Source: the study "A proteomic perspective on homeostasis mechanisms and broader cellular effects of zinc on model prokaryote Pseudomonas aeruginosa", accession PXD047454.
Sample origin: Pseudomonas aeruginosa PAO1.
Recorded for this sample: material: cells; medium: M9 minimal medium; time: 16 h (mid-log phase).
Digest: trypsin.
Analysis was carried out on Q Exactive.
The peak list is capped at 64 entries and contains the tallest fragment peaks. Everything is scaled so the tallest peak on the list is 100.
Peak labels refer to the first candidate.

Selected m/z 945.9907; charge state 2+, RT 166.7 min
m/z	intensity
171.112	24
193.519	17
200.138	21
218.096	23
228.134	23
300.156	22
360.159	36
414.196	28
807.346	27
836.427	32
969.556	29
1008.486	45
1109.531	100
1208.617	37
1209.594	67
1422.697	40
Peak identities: 836.427 y7 | 1008.486 y9 +GD | 1109.531 y10 +T | 1208.617 y11 +V | 1422.697 y13 +DV | 171.112 b2 +AV | 200.138 internal NL-CO | 228.134 internal NL | 414.196 internal ANLD
Peptide matches:
1. AVANLDVVTGDLQMSVMK | probable, 90%
Modifications: none
Formula: C80H139N21O27S2
Mass error: +4.1 ppm
Matched intensity: 62%
Backbone bonds with an ion: 6 of 17
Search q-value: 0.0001
From protein: Chemotaxis protein CheA (PA1458, G3XCT6)
Protein positions: 409-426